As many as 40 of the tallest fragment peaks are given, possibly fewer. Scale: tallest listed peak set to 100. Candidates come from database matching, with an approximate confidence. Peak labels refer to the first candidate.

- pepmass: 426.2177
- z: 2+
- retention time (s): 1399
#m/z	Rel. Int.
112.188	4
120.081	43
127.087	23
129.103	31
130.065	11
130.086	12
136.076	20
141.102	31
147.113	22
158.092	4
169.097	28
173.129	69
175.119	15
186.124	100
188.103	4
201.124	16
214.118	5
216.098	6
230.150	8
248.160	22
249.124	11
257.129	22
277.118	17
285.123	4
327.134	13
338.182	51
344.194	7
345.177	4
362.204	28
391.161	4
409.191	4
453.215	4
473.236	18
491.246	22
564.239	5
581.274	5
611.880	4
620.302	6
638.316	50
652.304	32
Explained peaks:
* 147.113 = y1 +K
* 248.160 = y2 +T
* 362.204 = y3 +N
* 491.246 = y4 +E
* 638.316 = y5 +F
* 214.118 = b2 +NV
* 129.103 = y1-H2O
* 130.086 = y1-NH3
* 230.150 = y2-H2O
* 344.194 = y3-H2O
* 345.177 = y3-NH3
* 473.236 = y4-H2O
* 620.302 = y5-H2O
* 186.124 = a2
* 188.103 = internal NT-CO
* 216.098 = internal NT
* 249.124 = internal FE-CO
* 277.118 = internal FE
* 391.161 = internal FEN
* 120.081 = immonium F
Best candidate: NVFENTK
P(correct): 0.99
Molecular formula: C37H58N10O13
Calculated mass: 850.4185 Da
Precursor error: +2.8 ppm
Matched intensity: 53%
Bond coverage: 5 of 6
Source protein: Sodium/glutamate symporter (TPE_0473, S6A800)
Position in protein: 251-257
Order taken from the database: N1-V2

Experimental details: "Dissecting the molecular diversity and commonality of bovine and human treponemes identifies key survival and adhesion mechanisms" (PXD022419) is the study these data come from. Sample details: organism: Treponema pedis; material: cell pellet. Cleaved with trypsin. Instrument = Q Exactive.